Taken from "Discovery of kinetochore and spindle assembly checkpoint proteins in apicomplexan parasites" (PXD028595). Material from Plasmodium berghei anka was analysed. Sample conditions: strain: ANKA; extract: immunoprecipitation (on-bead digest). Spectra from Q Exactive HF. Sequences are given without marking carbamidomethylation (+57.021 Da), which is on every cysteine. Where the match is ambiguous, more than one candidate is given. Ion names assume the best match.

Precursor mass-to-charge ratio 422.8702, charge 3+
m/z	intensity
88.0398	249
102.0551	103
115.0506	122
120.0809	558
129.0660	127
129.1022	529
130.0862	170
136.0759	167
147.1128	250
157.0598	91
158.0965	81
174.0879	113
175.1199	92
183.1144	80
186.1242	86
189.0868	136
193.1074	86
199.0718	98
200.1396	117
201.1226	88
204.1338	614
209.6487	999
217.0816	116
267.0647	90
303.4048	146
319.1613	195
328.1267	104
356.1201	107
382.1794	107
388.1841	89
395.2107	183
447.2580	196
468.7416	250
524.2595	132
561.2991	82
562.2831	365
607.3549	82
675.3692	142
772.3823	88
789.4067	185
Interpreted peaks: 147.11 is y1 +K, 204.13 is y2 +G, 319.16 is y3 +D, 447.26 is y4 +K, 562.28 is y5 +N(+0.98), 675.37 is y6 +I, 789.41 is y7 +N, 395.21 is y7^2+, 468.74 is y8^2+ +F, 129.10 is y1-H2O, 130.09 is y1-NH3, 186.12 is y2-H2O, 772.38 is y7-NH3, 524.26 is y9-H2O^2+, 174.09 is a2, 189.09 is int. SE-CO, 199.07 is int. SE-H2O, 217.08 is int. SE, 88.04 is imm D, 102.06 is imm E, 120.08 is imm F
Assignment: NSEFNIN(+0.98)KDGK, confident, 98%
Theoretical neutral mass: 1265.5888 Da
Precursor mass error: -0.0 ppm
Matched intensity: 62%
Order not fixed by the main ion series: N1-E3